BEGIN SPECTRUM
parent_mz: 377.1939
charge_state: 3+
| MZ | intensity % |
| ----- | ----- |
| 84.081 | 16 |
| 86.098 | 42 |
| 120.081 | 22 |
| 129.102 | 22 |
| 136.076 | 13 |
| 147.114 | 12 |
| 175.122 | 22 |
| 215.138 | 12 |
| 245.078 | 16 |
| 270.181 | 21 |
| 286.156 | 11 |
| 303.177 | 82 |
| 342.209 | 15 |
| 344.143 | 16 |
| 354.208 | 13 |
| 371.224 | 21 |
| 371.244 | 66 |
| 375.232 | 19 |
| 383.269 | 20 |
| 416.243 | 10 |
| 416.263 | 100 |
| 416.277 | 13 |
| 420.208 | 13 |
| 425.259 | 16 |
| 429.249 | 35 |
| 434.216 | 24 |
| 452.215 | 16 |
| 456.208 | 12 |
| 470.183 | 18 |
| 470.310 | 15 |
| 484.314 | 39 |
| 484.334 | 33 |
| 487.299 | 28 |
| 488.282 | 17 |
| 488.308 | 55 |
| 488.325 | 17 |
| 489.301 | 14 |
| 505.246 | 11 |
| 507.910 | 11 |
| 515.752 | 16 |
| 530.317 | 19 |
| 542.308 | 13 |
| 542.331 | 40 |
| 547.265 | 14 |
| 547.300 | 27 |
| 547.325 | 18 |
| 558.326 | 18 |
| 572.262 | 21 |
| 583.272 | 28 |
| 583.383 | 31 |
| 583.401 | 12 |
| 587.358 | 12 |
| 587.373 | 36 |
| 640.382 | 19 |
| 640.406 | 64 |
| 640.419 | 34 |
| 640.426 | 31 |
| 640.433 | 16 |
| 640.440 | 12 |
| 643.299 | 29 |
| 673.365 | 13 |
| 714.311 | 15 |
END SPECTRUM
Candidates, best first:
- VDEIDAAIQR | strong, 90%
Elemental formula: C47H80N14O18 | Calculated mass: 1128.5775 Da | Error: -15.6 ppm | Bonds covered: 8 of 9 | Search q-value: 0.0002
Ion assignments:
- imm L/I, 86.098
- y1, 175.122
- y2-NH3, 286.156
- y2, 303.177
- b3, 344.143
- y3, 416.263
- y4, 487.299
- y9^2, 515.752
- y5, 558.326
- b5, 572.262
- b6, 643.299
- y6, 673.365

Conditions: Organism: Homo sapiens. Sample conditions: material: induced pluripotent stem cells; strain: 32R1-P32. The proteins underwent trypsin digestion. Acquired on TripleTOF 5600.